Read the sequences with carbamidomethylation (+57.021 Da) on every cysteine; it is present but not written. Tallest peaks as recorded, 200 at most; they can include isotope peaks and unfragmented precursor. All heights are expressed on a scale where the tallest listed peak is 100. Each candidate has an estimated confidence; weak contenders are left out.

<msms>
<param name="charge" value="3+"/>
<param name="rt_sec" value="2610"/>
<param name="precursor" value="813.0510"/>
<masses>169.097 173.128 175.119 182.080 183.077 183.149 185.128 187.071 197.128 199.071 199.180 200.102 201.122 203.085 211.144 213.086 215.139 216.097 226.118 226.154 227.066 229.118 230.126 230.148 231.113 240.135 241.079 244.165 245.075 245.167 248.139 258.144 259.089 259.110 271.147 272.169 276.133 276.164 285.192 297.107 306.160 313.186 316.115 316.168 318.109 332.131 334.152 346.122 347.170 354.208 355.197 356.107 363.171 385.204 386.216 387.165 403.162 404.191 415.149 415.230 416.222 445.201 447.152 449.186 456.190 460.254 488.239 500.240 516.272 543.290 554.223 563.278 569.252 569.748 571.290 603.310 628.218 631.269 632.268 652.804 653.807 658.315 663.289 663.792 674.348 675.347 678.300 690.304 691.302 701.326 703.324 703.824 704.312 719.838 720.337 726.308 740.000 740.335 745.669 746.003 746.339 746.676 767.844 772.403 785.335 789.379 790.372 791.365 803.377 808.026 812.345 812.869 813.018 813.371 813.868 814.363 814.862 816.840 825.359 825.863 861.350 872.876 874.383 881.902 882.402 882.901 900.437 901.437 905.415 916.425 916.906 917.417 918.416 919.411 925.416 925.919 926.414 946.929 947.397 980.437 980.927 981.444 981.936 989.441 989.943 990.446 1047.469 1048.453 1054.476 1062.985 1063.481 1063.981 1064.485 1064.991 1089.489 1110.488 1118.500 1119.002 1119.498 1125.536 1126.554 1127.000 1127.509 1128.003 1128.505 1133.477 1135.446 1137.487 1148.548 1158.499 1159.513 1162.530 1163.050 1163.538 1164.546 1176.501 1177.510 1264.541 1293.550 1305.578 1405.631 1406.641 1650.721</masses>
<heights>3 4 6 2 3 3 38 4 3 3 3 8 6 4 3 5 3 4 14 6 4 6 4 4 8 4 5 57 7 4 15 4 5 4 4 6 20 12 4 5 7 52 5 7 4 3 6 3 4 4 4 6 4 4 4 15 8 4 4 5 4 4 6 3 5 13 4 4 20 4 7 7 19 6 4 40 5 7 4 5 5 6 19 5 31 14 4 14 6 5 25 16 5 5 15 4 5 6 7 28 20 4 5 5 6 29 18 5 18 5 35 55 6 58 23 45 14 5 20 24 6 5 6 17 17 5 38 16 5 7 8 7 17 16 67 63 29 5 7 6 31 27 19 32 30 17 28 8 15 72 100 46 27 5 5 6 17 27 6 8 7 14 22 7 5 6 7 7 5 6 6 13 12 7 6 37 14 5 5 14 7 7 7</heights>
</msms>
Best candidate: LAQFQSLDETKEEEDASGSQPK
Estimated probability: 0.99
Monoisotopic mass: 2436.1292 Da; Mass error: +0.8 ppm; Cleavages seen: 18 of 21; Organism: Homo sapiens; Order taken from the database: G18-Q20, P21-K22
Ion assignments: 244.165 y2+ +PK, 516.272 y5+ +GSQ, 603.310 y6+ +S, 674.348 y7+ +A, 789.379 y8+ +D, 918.416 y9+ +E, 1047.469 y10+ +E, 1176.501 y11+ +E, 652.804 y12++ +K, 1405.631 y13+ +T, 703.324 y13++, 767.844 y14++ +E, 825.359 y15++ +D, 881.902 y16++ +L, 925.416 y17++ +S, 989.441 y18++ +Q, 1062.985 y19++ +F, 1127.000 y20++ +Q, 1162.530 y21++ +A, 185.128 b2+ +LA, 313.186 b3+ +Q, 460.254 b4+ +F, 226.154 y2-H2O+, 355.197 y3-NH3+, 1158.499 y11-H2O+, 816.840 y15-NH3++, 916.906 y17-NH3++, 980.437 y18-H2O++, 1054.476 y19-NH3++, 1118.500 y20-NH3++, 571.290 b5-NH3+, 658.315 b6-NH3+, 981.444 b18-NH3++, 285.192 a3+, 173.128 internal SL-CO, 187.071 internal DA, 200.102 internal AQ, 201.122 internal SL, 216.097 internal QS, 226.118 internal QP, 227.066 internal DE-H2O, 229.118 internal LD, 230.148 internal TK, 240.135 internal KE-H2O, 245.075 internal DE, 248.139 internal QF-CO, 258.144 internal KE, 276.133 internal QF, 316.115 internal EDA, 346.122 internal DET, 347.170 internal AQF, 404.191 internal QFQ, 245.167 y2+ isotope, 675.347 y7+ isotope, 703.824 y13++ isotope, 825.863 y15++ isotope, 882.402 y16++ isotope, 882.901 y16++ 2nd isotope, 925.919 y17++ isotope, 926.414 y17++ 2nd isotope, 989.943 y18++ isotope, 990.446 y18++ 2nd isotope, 1063.481 y19++ isotope, 1063.981 y19++ 2nd isotope, 1064.485 y19++ 3rd isotope, 1119.002 y20-NH3++ isotope, 1119.498 y20-NH3++ 2nd isotope, 1127.509 y20++ isotope, 1128.003 y20++ 2nd isotope, 1128.505 y20++ 3rd isotope, 1177.510 y11+ isotope, 1406.641 y13+ isotope

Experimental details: The specimen is from Homo sapiens. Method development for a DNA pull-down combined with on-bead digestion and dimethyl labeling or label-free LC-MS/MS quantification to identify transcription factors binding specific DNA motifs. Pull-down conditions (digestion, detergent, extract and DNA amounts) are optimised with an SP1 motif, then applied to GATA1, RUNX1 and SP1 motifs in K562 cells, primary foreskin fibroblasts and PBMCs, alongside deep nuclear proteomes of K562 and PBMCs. Conditions of this sample: strain: K562; treatment: none (nuclear proteome); extract: nuclear extract, FASP digest; method: label-free, SAX fractionation; fraction: SAX pH 3. Fragmentation: HCD.